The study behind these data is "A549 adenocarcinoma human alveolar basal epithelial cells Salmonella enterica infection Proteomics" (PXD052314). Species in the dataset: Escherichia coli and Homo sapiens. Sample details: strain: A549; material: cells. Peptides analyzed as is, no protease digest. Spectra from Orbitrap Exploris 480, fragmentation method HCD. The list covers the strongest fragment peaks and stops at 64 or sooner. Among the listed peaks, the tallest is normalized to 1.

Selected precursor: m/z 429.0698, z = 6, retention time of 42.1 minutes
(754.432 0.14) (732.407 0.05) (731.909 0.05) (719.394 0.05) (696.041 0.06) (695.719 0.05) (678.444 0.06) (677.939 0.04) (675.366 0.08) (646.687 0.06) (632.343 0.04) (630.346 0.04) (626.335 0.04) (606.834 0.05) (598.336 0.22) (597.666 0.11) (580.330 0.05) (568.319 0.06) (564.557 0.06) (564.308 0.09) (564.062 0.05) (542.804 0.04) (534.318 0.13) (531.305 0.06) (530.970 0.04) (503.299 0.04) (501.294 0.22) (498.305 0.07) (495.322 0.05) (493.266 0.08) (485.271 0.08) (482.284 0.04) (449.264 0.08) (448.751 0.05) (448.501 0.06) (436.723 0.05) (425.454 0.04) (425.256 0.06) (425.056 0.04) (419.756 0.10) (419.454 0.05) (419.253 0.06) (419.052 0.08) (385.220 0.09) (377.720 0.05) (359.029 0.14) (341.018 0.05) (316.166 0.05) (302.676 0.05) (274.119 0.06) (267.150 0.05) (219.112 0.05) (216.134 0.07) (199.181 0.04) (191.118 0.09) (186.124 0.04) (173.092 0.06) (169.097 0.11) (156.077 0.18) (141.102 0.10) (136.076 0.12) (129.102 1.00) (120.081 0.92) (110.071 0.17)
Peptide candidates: {"TSKPAFFAEKLHQAMKGVGTRHK": "99%"}
Elemental formula: C115H185N35O30S | Precursor error: +0.2 ppm | Backbone bonds with an ion: 11 of 22 | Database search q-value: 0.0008 | Organism: Homo sapiens | Neutral mass: 2568.375 Da | Order not fixed by the main ion series: T1-P4, A8-E9, A14-K16, G17-V18, G19-K23
Peak identities: H immonium at 110.071, F immonium at 120.081, y1-H2O at 129.102, y2-NH3 at 267.150, internal PAF at 316.166, y7++ at 377.720, b5 at 485.271, y14+++ at 530.970, y14+++ isotope at 531.305, y10++ at 542.804, y5-H2O at 580.330, y16+++ at 597.666, y5 at 598.336, y11++ at 606.834, b6 at 632.343, y17+++ at 646.687, y12++ at 675.366, y18+++ at 695.719, y19+++ at 719.394, y13++ at 731.909, y13++ isotope at 732.407, y7 at 754.432